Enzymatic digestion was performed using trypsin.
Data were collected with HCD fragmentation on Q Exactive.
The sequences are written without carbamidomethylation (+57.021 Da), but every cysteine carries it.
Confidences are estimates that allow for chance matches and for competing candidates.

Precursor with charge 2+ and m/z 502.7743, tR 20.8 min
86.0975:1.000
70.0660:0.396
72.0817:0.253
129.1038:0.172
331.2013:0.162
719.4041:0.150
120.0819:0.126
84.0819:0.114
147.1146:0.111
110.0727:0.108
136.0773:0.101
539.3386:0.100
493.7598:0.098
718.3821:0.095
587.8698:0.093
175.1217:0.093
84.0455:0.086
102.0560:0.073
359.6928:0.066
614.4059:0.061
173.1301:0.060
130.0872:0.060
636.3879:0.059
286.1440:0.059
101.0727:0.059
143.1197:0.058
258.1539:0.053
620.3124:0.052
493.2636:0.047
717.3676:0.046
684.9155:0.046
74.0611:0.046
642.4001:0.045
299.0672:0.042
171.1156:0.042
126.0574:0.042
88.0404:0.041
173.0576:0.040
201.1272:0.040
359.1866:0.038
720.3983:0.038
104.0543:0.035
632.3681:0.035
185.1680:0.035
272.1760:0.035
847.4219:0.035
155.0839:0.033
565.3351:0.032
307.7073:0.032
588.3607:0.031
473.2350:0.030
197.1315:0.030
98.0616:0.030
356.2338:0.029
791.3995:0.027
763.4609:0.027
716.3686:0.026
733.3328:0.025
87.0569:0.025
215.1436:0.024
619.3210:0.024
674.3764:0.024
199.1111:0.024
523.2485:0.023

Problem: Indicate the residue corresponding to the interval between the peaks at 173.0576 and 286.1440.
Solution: The gap equals 113.0864 and corresponds to leucine or isoleucine (L/I), which has a residue mass of 113.0841.

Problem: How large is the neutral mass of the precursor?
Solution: Evaluating 2 × (m/z − 1.00728) gives 1003.534 Da.

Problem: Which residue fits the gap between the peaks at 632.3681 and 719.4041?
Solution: Observed 87.0360, residue mass 87.0320, matched to serine (S).

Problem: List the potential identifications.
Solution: DGISSTLPSK
Estimated probability: 0.98

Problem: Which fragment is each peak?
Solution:
y1: 147.1146
y3: 331.2013
y6: 632.3681
y7: 719.4041
b2: 173.0576
b3: 286.1440
y1-H2O: 129.1038
y1-NH3: 130.0872
a1: 88.0404
int GI-CO: 143.1197
int GI: 171.1156
int IS-CO: 173.1301
int TL-H2O: 197.1315
int IS: 201.1272
int TL: 215.1436
imm. P: 70.0660
imm. T: 74.0611
imm. K-NH3: 84.0819
imm. L/I: 86.0975